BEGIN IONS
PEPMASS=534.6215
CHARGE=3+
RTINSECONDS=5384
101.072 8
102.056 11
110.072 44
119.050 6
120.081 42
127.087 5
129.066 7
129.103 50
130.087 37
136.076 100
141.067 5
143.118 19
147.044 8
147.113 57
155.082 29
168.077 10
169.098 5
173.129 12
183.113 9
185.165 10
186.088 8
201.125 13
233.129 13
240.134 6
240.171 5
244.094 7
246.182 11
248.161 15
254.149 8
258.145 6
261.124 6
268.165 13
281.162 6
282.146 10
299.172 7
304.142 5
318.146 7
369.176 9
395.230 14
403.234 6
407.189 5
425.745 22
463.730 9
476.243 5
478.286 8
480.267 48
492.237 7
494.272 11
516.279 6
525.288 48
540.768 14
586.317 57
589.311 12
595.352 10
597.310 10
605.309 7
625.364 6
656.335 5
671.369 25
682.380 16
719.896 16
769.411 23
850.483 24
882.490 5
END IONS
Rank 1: YPGLPSHPQHELVK (almost certain, 99%)
Modified residues: none; Chemical formula: C74H112N20O20; Theoretical neutral mass: 1600.8362 Da; Share of listed intensity explained: 60%; Species: Homo sapiens; Neutral mass: 1600.843 Da; Stretches of unproven order: P5-S6, P8-Q9, H10-L12
Fragment assignments: {"101.072": "imm Q", "102.056": "imm E", "110.072": "imm H", "127.087": "internal-PG-CO", "129.103": "y1-H2O", "130.087": "y1-NH3", "136.076": "imm Y", "147.113": "y1", "155.082": "internal-PG", "233.129": "a2", "246.182": "y2", "261.124": "b2", "268.165": "internal-PGL", "318.146": "b3", "425.745": "y7²⁺", "480.267": "y13³⁺", "494.272": "y8²⁺", "586.317": "y10²⁺", "589.311": "internal-PGLPSH", "597.310": "b6-H2O", "605.309": "internal-PQHEL", "625.364": "y5", "671.369": "y12²⁺", "719.896": "y13²⁺", "850.483": "y7"}

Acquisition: Species: Homo sapiens. Recorded for this sample: method: Q Exactive, LC-MS/MS. The peptide ions were fragmented by HCD.